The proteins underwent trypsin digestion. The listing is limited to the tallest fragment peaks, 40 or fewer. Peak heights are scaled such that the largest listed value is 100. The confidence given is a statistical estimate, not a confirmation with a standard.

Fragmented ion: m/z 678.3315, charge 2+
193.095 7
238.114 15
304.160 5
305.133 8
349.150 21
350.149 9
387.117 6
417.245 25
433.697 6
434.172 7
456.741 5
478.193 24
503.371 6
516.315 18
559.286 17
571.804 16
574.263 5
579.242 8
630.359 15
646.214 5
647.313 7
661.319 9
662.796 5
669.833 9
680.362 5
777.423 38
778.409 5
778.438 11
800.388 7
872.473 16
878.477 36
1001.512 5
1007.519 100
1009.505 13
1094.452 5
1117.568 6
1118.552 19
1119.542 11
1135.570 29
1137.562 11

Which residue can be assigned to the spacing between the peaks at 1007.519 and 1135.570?
For a gap of 128.051, the match is glutamine (Q), with residue mass 128.059.

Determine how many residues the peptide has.
10 residues in total.

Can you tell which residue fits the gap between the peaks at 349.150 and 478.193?
Difference 129.043, in line with glutamate (E) (residue mass 129.043).

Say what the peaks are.
y(2) +ER	304.160
y(3) +I	417.245
y(4) +V	516.315
y(5) +N	630.359
y(6) +F	777.423
y(7) +T	878.477
y(8) +E	1007.519
y(9) +Q	1135.570
b(2) +[+57.0215]-YQ	349.150
b(3) +E	478.193
b(4) +T	579.242
y(9)-H2O	1117.568
y(9)-NH3	1118.552
y(9)-H2O^2	559.286
a(1)	193.095

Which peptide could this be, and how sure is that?
[+57.0215]-YQETFNVIER (90%)

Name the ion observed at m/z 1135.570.
The peak at m/z 1135.570 is y(9): the last 9 residues (QETFNVIER), charge 1+.

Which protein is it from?
Delta(3,5)-Delta(2,4)-dienoyl-CoA isomerase, mitochondrial (ECH1, Q13011), residues 149 to 158.

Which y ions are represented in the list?
y2, y3, y4, y5, y6, y7, y8 and y9.

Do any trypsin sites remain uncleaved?
No.